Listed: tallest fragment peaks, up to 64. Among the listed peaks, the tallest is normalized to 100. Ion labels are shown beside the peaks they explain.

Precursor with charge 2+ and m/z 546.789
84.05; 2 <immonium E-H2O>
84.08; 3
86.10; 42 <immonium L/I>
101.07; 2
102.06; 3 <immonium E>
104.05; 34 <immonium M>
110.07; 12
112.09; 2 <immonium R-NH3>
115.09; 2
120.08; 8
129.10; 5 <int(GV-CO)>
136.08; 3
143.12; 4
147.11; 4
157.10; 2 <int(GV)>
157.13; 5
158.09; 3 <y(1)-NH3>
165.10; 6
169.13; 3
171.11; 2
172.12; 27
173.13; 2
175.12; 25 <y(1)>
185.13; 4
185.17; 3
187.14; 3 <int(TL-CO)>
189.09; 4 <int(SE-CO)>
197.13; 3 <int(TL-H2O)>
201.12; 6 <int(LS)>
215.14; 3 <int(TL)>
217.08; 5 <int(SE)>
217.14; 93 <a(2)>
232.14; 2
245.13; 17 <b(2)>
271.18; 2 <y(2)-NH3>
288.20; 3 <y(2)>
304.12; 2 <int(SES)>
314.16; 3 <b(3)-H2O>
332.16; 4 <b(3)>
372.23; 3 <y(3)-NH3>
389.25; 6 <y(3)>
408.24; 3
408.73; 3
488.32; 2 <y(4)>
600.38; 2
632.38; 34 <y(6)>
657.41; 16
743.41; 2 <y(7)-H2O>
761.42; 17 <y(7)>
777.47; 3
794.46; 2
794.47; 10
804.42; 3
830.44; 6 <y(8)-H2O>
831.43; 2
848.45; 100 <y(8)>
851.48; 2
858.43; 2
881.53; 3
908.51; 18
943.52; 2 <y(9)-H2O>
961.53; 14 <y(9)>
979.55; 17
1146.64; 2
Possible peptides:
#1 MLSESGVTLR, 99%
Mods: none | Share of listed intensity explained: 72% | Bond coverage: 8 of 9 | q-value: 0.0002 | From protein: Helix-turn-helix domain-containing protein (SRIMR7_31885, A0ABY3ZAG7) | Protein's organism: Streptomyces rimosus | Measured neutral mass: 1091.563 Da

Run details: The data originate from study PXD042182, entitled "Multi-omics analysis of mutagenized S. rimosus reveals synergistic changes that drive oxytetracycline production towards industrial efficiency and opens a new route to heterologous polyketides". Source organism: Streptomyces rimosus subsp. rimosus. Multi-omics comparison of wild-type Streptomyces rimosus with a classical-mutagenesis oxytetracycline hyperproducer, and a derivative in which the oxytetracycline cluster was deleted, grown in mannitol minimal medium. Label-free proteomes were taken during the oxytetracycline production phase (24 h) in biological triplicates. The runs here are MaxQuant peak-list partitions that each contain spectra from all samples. The sample was digested using trypsin. Note that the instrument was Q Exactive HF. Fragments with a clear isotope pattern were recalculated as singly charged ions.